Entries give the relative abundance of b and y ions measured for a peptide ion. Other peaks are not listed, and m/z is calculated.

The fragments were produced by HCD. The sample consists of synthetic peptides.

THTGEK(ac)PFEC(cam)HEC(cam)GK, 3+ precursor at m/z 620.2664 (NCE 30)
147.113,5 = y1;
204.134,8 = y2;
239.114,100 = b2;
315.637,5 = y5^2;
340.162,17 = b3;
348.669,10 = b6^2;
364.165,15 = y3;
395.652,10 = y6^2;
397.196,5 = b7^2;
460.173,3 = y7^2;
493.208,12 = y4;
526.226,7 = b5;
533.708,3 = y8^2;
582.234,32 = y9^2;
615.266,7 = b10^2;
630.266,15 = y5;
667.287,25 = y10^2;
696.331,30 = b6;
731.808,3 = y11^2;
748.317,2 = b12^2;
760.319,19 = y12^2;
790.297,24 = y6;
810.843,47 = y13^2;
828.333,2 = b13^2;
856.843,4 = b14^2;
919.340,22 = y7;
940.452,3 = b8;
1066.408,12 = y8;
1069.495,3 = b9;
1163.461,60 = y9;
1229.526,2 = b10

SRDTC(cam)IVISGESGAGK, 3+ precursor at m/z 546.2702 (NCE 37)
147.113,27 = y1;
204.134,26 = y2;
244.140,3 = b2;
275.171,14 = y3;
310.626,12 = b5^2;
332.193,22 = y4;
346.664,2 = y8^2;
359.167,5 = b3;
367.169,5 = b6^2;
403.206,2 = y9^2;
419.225,41 = y5;
460.215,10 = b4;
548.267,9 = y6;
605.289,44 = y7;
609.793,2 = b11^2;
620.246,97 = b5;
692.321,100 = y8;
733.330,93 = b6;
805.405,69 = y9;
832.398,58 = b7;
904.473,9 = y10;
945.482,5 = b8

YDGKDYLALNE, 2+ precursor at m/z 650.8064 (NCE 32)
148.060,23 = y1;
262.103,95 = y2;
279.098,26 = b2;
375.187,11 = y3;
428.198,4 = b7^2;
464.214,11 = b4;
579.241,25 = b5;
742.304,24 = b6;
855.388,40 = b7;
926.425,100 = b8;
1022.515,12 = y9

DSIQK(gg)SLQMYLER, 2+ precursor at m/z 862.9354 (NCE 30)
175.119,14 = y1;
203.066,5 = b2;
304.162,12 = y2;
316.150,7 = b3;
417.246,16 = y3;
444.209,7 = b4;
580.309,24 = y4;
641.335,11 = y9^2;
686.347,12 = b5;
705.364,14 = y10^2;
711.349,28 = y5;
761.906,9 = y11^2;
773.379,3 = b6;
805.422,3 = y12^2;
839.408,36 = y6;
886.463,3 = b7;
952.492,29 = y7;
1014.521,3 = b8;
1039.524,100 = y8;
1145.562,3 = b9;
1281.662,41 = y9;
1308.625,2 = b10;
1409.721,14 = y10

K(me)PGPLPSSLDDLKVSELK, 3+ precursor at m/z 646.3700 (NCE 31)
147.113,61 = y1;
240.171,25 = b2;
260.197,100 = y2;
297.192,2 = b3;
302.694,3 = b6^2;
352.221,17 = y6^2;
389.239,3 = y3;
389.727,3 = b8^2;
408.763,51 = y7^2;
466.277,27 = y8^2;
476.271,34 = y4;
503.782,14 = b10^2;
507.329,52 = b5;
523.790,16 = y9^2;
561.295,35 = b11^2;
575.340,75 = y5;
580.332,12 = y10^2;
617.838,9 = b12^2;
623.848,11 = y11^2;
681.885,10 = b13^2;
691.414,18 = b7;
703.435,57 = y6;
715.891,27 = y13^2;
731.419,36 = b14^2;
772.432,2 = y14^2;
774.935,14 = b15^2;
778.446,54 = b8;
816.519,19 = y7;
820.959,2 = y15^2;
839.457,52 = b16^2;
849.470,7 = y16^2;
891.530,18 = b9;
895.999,16 = b17^2;
897.996,22 = y17^2;
931.546,21 = y8;
1006.557,27 = b10;
1046.573,47 = y9;
1121.584,76 = b11;
1159.657,10 = y10;
1234.668,57 = b12;
1246.689,4 = y11;
1333.721,3 = y12;
1430.774,8 = y13

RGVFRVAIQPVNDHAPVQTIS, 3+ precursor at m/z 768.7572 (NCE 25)
219.134,4 = y2;
448.240,5 = y4;
514.312,5 = b9^2;
612.372,1 = b11^2;
644.361,20 = y6;
669.394,1 = b12^2;
715.398,8 = y7;
726.907,28 = b13^2;
759.899,4 = y14^2;
795.437,36 = b14^2;
830.955,100 = b15^2;
852.457,1 = y8;
929.016,16 = b17^2;
993.045,7 = b18^2;
1043.569,4 = b19^2;
1277.648,1 = y12